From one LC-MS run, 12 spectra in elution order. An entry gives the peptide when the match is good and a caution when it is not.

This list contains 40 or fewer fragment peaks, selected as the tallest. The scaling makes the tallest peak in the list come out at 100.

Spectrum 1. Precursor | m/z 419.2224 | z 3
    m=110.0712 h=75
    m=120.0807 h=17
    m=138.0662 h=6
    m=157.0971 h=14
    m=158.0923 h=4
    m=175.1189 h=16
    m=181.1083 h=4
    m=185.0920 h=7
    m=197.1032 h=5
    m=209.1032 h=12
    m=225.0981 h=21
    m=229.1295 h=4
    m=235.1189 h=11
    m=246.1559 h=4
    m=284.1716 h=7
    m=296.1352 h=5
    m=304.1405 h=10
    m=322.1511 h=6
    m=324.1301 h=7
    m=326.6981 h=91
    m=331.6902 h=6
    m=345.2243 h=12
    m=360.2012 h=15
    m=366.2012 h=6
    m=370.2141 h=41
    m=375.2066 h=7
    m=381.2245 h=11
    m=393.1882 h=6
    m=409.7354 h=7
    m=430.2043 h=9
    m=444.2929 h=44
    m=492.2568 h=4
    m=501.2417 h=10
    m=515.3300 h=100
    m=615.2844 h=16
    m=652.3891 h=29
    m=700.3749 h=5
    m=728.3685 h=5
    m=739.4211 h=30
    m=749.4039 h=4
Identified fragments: immonium H (110.0712); immonium F (120.0807); b5 (615.2844); y3 (381.2245); b4 (501.2417); b3 (430.2043); y2 (284.1716); b6 (728.3685); a6 (700.3749)
Rank 1: [+57.0215]-RDTANLFPHK [0.65] / RD[+57.0215]TANLFPHK [0.05]
The site of the modification is ambiguous.

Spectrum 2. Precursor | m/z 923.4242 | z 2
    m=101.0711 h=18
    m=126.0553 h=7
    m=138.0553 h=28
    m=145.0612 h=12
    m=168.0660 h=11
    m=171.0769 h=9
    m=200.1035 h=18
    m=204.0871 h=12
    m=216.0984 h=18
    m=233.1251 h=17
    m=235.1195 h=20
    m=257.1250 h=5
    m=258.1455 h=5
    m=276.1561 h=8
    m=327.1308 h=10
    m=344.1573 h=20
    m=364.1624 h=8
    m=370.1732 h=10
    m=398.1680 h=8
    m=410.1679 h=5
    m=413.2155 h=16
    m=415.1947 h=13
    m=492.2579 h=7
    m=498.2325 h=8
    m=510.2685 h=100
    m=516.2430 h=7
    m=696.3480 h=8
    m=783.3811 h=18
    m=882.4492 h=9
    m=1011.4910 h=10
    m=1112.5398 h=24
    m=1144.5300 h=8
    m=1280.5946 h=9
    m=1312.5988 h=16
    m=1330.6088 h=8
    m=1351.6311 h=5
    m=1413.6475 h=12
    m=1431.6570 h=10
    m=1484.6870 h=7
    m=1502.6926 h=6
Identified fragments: none
Rank 1: not identified

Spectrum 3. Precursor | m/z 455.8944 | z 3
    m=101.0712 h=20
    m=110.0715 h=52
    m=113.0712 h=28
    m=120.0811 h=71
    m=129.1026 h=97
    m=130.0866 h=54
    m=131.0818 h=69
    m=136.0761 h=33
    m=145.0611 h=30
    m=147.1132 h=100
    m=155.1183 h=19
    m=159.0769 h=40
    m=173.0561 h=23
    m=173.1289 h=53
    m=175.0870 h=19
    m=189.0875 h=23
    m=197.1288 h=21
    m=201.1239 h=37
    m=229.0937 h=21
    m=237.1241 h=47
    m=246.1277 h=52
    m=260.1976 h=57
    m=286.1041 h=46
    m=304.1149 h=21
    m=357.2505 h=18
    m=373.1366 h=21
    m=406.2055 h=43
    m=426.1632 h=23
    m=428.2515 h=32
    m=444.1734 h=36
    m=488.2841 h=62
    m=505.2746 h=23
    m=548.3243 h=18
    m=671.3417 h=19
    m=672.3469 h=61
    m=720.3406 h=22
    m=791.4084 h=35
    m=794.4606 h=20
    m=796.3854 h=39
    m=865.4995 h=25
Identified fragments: y1 (147.1132); y1-H2O (129.1026); a2 (131.0818); y4 (488.2841); y2 (260.1976); y1-NH3 (130.0866); internal-SDT-H2O (286.1041); b2 (159.0769); b5-H2O (444.1734); y6 (791.4084); internal-SDT (304.1149)
Rank 1: ASDTSITW[+15.9949]NNLK [0.40]

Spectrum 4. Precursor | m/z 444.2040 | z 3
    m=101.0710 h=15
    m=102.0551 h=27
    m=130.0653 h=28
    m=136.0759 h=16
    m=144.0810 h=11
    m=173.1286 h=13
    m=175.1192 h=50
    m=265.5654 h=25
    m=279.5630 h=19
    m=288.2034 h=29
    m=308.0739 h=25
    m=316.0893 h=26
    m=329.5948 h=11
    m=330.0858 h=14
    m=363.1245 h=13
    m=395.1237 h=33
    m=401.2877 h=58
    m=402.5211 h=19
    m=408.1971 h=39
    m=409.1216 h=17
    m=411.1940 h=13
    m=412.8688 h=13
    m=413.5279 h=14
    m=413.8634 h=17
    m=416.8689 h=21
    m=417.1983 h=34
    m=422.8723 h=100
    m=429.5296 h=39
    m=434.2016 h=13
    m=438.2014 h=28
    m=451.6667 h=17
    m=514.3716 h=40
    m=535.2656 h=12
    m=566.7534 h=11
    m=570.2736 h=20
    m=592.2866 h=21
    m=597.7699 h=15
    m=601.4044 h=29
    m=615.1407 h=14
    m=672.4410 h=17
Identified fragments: precursor-CH4SO(3+) (422.8723); y3 (401.2877); y1 (175.1192); y4 (514.3716); y2 (288.2034); y5 (601.4044); precursor-H2O(3+) (438.2014); immonium E (102.0551); y10(2+) (592.2866); y6 (672.4410); y9(2+) (535.2656)
Rank 1: M[+15.9949]NEETASLLLR and a calcium ion in place of two protons (+37.947 Da), position not fixed by the fragments [0.90]

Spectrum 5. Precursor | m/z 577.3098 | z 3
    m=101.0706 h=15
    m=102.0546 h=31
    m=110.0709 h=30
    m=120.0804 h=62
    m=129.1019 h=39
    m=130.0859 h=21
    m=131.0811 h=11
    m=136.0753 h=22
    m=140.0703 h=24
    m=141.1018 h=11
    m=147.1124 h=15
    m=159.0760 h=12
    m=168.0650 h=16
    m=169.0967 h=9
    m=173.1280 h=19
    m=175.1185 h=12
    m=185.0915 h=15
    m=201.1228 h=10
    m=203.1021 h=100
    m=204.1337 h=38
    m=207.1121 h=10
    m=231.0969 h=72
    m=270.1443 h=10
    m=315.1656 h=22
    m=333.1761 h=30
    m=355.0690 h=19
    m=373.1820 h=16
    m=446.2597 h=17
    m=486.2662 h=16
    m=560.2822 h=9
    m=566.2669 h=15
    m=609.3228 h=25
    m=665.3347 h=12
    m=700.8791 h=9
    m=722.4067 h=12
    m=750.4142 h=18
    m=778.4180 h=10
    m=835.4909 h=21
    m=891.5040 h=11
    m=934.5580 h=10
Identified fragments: a2 (203.1021); b2 (231.0969); y1-H2O (129.1019); immonium E (102.0546); y2 (333.1761); immonium H (110.0709); y4 (609.3228); immonium Y (136.0753); y2-H2O (315.1656); y6 (835.4909); y1-NH3 (130.0859); y12(2+) (750.4142); y3 (446.2597); y1 (147.1124); y5 (722.4067); y7 (934.5580); y11(2+) (700.8791)
Rank 1: TEVNTNHVLIYIE[+57.0215]K [0.75]

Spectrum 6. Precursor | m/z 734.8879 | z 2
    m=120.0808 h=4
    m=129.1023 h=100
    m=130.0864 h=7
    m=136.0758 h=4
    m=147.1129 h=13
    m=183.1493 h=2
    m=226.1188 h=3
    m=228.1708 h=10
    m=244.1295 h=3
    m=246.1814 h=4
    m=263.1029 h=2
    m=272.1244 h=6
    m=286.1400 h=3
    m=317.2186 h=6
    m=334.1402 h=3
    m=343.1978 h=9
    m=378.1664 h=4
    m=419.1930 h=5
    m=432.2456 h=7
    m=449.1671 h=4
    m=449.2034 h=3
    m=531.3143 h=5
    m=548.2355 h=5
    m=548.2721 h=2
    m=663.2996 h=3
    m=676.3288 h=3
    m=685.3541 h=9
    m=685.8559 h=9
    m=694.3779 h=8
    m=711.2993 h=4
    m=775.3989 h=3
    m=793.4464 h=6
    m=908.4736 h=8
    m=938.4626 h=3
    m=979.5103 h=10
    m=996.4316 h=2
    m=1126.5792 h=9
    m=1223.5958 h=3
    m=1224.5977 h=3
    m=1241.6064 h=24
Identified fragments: y1-H2O (129.1023); y11 (1241.6064); y1 (147.1129); y9 (979.5103); b2 (228.1708); y10 (1126.5792); b3 (343.1978); y12(2+)+i (685.8559); y12(2+) (685.3541); y6 (694.3779); y8 (908.4736); y4 (432.2456); y1-NH3 (130.0864); y3 (317.2186); y7 (793.4464); y5 (531.3143); internal-DFAN[+0.9840] (449.1671); immonium Y (136.0758); y2 (246.1814); internal-N[+0.9840]VY (378.1664); immonium F (120.0808); b6 (676.3288); internal-AN[+0.9840]VY (449.2034); b11+i (1224.5977); internal-AN[+0.9840]V (286.1400); b7 (775.3989); b11 (1223.5958); internal-KD (244.1295); internal-DFA (334.1402); b8 (938.4626); internal-DF (263.1029)
Rank 1: VKDFAN[+0.9840]VYVDAVK [0.99]
Mods: deamidation on N6
Formula: C68H105N15O21
Theoretical neutral mass: 1467.7609 Da

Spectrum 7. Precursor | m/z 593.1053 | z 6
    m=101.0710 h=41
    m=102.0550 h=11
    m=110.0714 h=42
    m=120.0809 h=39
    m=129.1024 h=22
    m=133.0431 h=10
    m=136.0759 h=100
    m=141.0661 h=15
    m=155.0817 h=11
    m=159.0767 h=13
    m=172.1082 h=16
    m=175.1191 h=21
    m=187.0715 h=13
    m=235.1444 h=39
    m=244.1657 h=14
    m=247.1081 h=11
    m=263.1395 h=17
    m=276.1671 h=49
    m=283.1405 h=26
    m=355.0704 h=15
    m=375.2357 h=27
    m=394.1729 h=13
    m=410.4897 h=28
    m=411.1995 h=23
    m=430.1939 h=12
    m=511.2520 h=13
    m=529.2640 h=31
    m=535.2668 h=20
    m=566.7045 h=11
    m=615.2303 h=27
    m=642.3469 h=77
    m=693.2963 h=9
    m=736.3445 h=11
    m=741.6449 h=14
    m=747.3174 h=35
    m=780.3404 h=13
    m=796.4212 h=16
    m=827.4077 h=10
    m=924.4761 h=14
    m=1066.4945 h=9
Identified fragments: immonium Y (136.0759); b6 (642.3469); y2 (276.1671); immonium H (110.0714); immonium Q (101.0710); internal-YV-CO (235.1444); y20(3+) (747.3174); b5 (529.2640); y3 (375.2357); y11(2+) (615.2303); internal-PGQ (283.1405); internal-PGQQ (411.1995); y1 (175.1191); y4 (535.2668); internal-YV (263.1395); b8 (796.4212); b9 (924.4761); a2 (159.0767); b2 (187.0715); b5-H2O (511.2520); y21(3+) (780.3404); b4 (430.1939); immonium E (102.0550); y10(2+) (566.7045); y6 (736.3445); internal-PG (155.0817); immonium C(cam) (133.0431)
Rank 1: ADDKVLPGQQYVYVLHANEPSPGEGDSNC[+57.0215]VTR, carrying a calcium ion in place of two protons (+37.947 Da) at an undetermined site [0.40]

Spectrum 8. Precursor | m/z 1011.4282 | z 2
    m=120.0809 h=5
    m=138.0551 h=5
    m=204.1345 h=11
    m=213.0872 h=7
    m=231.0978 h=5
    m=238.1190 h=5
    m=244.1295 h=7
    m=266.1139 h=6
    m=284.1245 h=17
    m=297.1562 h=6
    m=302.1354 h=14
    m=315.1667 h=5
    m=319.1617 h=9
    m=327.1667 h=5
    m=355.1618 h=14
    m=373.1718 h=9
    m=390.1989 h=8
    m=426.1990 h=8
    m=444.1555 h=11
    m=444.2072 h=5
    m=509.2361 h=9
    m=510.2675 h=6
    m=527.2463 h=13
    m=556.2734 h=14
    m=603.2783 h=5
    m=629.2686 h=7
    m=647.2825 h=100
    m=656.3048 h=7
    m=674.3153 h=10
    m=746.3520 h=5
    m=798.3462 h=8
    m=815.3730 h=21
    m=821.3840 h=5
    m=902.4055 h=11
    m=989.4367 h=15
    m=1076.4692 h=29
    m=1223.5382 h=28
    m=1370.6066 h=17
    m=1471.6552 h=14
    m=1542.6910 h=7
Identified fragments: none
Rank 1: unknown

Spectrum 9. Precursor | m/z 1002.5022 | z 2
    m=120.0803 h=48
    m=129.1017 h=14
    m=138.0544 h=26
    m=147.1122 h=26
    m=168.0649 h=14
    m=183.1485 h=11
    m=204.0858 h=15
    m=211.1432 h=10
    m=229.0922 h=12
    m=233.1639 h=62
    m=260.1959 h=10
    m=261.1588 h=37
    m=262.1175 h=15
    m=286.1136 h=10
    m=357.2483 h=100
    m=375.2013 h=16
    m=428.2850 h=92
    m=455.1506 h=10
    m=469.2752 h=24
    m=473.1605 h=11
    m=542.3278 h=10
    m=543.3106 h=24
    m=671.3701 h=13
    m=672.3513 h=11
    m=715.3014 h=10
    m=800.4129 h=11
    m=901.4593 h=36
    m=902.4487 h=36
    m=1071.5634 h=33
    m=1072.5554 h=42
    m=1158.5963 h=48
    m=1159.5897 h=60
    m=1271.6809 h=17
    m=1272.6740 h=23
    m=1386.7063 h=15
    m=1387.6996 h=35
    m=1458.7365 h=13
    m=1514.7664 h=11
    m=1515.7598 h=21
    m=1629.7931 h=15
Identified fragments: y3 (357.2483); y4 (428.2850); a2 (233.1639); y11+i (1159.5897); y11 (1158.5963); immonium F (120.0803); b2 (261.1588); y8 (901.4593); y10 (1071.5634); y1 (147.1122); y12+i (1272.6740); y12 (1271.6809); b3 (375.2013); y13 (1386.7063); y16 (1629.7931); internal-FN (262.1175); y1-H2O (129.1017); y6 (671.3701); internal-PL-CO (183.1485); y15 (1514.7664); y7 (800.4129); internal-PL (211.1432); y2 (260.1959); b7-H2O (715.3014); y5 (542.3278)
Rank 1: IFNN[+0.9840]GADLSGITEENAPLK [0.95]
Mods: deamidation on N4
Formula: C87H138N22O32
Theoretical neutral mass: 2002.9848 Da

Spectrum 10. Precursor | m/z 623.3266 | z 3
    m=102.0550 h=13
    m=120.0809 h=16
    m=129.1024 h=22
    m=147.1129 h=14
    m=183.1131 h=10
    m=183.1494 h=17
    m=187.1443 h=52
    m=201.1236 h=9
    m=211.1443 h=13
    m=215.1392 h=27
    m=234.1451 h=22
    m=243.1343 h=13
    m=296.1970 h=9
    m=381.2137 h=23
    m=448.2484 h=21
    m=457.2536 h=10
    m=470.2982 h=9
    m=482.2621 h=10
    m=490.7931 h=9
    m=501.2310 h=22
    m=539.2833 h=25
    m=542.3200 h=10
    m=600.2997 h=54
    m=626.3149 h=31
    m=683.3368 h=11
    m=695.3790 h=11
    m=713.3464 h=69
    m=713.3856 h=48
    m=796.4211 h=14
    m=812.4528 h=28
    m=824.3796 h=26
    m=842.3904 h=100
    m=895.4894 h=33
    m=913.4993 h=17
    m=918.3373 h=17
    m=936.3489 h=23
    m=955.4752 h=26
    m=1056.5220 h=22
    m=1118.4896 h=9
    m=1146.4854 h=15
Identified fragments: y8 (842.3904); y7 (713.3464); b5 (600.2997); internal-TI-CO (187.1443); b6 (713.3856); b8-H2O (895.4894); y6 (626.3149); b7 (812.4528); internal-TI (215.1392); y8-H2O (824.3796); y9 (955.4752); y5 (539.2833); y3 (381.2137); y1-H2O (129.1024); y2 (234.1451); y10 (1056.5220); b4 (501.2310); b8-H2O(2+) (448.2484); b8 (913.4993); immonium F (120.0809); y1 (147.1129); immonium E (102.0550); internal-IE (243.1343); b6-H2O (695.3790); b8(2+) (457.2536); internal-VT-H2O (183.1131); y4 (482.2621); internal-VT (201.1236); internal-KEVL (470.2982)
Rank 1: [+27.9949]-SQKEVLVTIESSGTFSK [0.65] / S[+27.9949]QKEVLVTIESSGTFSK [0.20]
The site of the modification is ambiguous.

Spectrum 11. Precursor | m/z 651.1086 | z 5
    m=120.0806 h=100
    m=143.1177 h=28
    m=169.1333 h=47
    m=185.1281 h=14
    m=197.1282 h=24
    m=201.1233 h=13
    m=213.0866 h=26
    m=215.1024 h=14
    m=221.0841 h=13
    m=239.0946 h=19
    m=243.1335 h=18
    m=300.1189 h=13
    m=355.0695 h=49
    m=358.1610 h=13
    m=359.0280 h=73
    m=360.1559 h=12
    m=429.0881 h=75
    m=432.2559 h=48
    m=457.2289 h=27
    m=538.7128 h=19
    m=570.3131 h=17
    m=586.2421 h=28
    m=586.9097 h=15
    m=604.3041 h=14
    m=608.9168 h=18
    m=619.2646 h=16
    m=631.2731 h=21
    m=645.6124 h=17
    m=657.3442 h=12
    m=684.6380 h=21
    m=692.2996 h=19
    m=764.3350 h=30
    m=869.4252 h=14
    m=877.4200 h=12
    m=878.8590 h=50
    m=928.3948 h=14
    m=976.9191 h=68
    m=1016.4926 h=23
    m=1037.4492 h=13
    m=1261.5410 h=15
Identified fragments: immonium F (120.0806); y3 (432.2559); y6 (764.3350); b4 (457.2289); b9 (1016.4926); y10(2+) (631.2731); b5 (570.3131); y10 (1261.5410); y5 (604.3041); b2 (215.1024); b8 (869.4252); y8 (1037.4492); internal-SPD (300.1189); internal-DLE (358.1610); internal-PDF (360.1559); b6 (657.3442); y7 (877.4200)
Rank 1: VDLEISPDFLAVPVGGHENSHC[+57.0215]IC[+57.0215]GN[+0.9840]ERK isolated at M+1 [0.65]

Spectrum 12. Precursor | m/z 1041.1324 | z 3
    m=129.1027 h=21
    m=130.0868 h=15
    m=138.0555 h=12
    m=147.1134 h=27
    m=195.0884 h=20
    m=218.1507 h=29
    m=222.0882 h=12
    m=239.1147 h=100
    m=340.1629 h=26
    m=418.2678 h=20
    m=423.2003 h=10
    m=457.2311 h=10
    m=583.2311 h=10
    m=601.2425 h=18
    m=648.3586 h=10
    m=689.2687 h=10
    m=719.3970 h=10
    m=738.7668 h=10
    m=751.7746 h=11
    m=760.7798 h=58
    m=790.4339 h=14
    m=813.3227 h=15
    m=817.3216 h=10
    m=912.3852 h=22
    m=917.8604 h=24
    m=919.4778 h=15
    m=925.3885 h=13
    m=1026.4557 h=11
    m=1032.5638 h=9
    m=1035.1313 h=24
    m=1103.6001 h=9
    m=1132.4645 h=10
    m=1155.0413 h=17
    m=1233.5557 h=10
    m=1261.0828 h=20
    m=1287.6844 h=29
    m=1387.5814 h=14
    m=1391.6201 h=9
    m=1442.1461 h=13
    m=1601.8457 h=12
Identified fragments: b2 (239.1147); b13(2+) (760.7798); y13 (1287.6844); y2 (218.1507); y1 (147.1134); b3 (340.1629); precursor-H2O(3+) (1035.1313); b16(2+) (917.8604); y1-H2O (129.1027); y24(2+) (1261.0828); y4 (418.2678); b5 (601.2425); y22(2+) (1155.0413); b7 (813.3227); y1-NH3 (130.0868); y9 (919.4778); y8 (790.4339); b26-NH3(2+) (1387.5814); y27(2+) (1442.1461); y16 (1601.8457); b13-H2O(2+) (751.7746); b5-H2O (583.2311); b4-H2O (423.2003); b14(2+) (817.3216); y6 (648.3586); y7 (719.3970); y26(2+) (1391.6201); y10 (1032.5638); y11 (1103.6001)
Rank 1: THTTC[+57.0215]PDC[+57.0215]PSPIDLSNPSALEAATESLAK plus a calcium ion in place of two protons (+37.947 Da), site not determined [0.90]

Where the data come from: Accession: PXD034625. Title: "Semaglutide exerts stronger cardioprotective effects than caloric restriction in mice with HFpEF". Sample organism: Mus musculus. The sample: material: blood plasma. Digestion of the proteins employed trypsin. Spectra were acquired by HCD fragmentation.